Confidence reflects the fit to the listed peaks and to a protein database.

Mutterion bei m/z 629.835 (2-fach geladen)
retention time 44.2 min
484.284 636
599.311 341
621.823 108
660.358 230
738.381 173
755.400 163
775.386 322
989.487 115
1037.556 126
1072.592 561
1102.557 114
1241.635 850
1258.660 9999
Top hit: RLVDDRWLW
Assignment confidence: very strong, 99%
Chemical formula: C59H87N17O14 | Monoisotopic mass: 1257.6618 Da | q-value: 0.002 | Protein match: F-box/LRR-repeat protein 12 (FBXL12, Q9NXK8) | Residues: 36-44 | Taxon: Homo sapiens | Residues whose order the peaks leave open: V3-D4, W7-W9
Ion assignments: y4 = 660.358 | y5 = 775.386 | y7 = 989.487 | y8 = 1102.557 | b4 = 484.284 | b5 = 599.311 | b6 = 755.400 | b6-NH3 = 738.381 | b8-NH3 = 1037.556 | precursor = 1258.660

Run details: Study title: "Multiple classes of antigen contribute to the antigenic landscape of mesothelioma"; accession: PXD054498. Derived from Homo sapiens. Sample conditions: material: pleural effusion cells; clinical group: epithelioid malignant pleural mesothelioma; extract: HLA class I peptides (W6/32 immunoprecipitation). Digestion: none; peptides measured without protease treatment. Acquired on Bruker Daltonics timsTOF series.